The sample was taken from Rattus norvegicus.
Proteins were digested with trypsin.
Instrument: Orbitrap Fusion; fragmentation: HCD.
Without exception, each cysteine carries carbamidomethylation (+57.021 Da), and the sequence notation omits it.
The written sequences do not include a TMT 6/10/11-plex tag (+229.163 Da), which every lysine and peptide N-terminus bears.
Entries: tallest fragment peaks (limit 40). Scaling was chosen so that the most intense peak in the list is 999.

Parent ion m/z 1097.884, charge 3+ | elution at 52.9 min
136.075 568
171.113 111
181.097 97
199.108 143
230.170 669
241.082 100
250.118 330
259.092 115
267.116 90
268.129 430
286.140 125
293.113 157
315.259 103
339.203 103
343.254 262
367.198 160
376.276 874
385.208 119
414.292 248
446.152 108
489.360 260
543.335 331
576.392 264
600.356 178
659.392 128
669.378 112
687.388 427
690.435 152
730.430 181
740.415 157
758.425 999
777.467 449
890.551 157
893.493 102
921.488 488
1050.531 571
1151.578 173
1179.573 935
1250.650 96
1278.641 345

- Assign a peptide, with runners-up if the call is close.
  LAEGSAYEEVPTSVMYSENDISNSIK
ID confidence: very strong
Other candidates: none

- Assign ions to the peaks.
  376.276 y1; 489.360 y2; 576.392 y3; 690.435 y4; 777.467 y5; 890.551 y6; 343.254 b1; 414.292 b2; 543.335 b3; 600.356 b4; 687.388 b5; 758.425 b6; 921.488 b7; 1050.531 b8; 1179.573 b9; 1278.641 b10; 669.378 b5-H2O; 740.415 b6-H2O; 315.259 a1; 659.392 a5; 730.430 a6; 893.493 a7; 1151.578 a9; 1250.650 a10; 171.113 int PT-CO; 181.097 int PT-H2O; 199.108 int PT; 241.082 int EE-H2O; 259.092 int EE; 268.129 int PTS-H2O; 286.140 int PTS; 293.113 int YE; 385.208 int VPTS; 446.152 int SEND; 136.075 Imm-Y; 230.170 whole tag

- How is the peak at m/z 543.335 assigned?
  At m/z 543.335: b3, corresponding to the first 3 residues (LAE), charge 1+.

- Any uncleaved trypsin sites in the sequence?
  None present.

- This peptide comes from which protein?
  1-phosphatidylinositol 4,5-bisphosphate phosphodiesterase gamma-1 (Plcg1, P10686), residues 466 to 491.

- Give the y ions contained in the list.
  y1, y2, y3, y4, y5 and y6.